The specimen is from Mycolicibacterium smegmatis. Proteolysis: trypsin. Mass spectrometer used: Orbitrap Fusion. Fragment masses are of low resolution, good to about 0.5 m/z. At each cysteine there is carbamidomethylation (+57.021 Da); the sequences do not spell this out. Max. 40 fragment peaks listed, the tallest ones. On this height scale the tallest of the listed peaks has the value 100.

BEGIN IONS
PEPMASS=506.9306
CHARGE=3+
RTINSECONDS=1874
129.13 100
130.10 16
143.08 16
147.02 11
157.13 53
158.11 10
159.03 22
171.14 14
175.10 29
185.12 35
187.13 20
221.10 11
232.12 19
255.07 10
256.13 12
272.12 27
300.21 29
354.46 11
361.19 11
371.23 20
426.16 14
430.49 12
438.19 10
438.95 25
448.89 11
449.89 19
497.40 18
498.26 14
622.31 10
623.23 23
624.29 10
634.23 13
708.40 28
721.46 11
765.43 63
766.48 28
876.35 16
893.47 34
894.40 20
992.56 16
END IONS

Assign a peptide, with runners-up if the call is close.
GVDALAVQGPNAGGHR
Match probability: 0.99
Next best: none close

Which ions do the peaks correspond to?
a2 (129.13) | y8 (765.43) | b2 (157.13) | y3^2+ (185.12) | y9 (893.47) | y1 (175.10) | y7 (708.40) | y8 isotope (766.48) | b3 (272.12) | y9 isotope (894.40) | y10 (992.56) | y4 (426.16) | y8^3+ (256.13)

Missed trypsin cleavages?
Zero.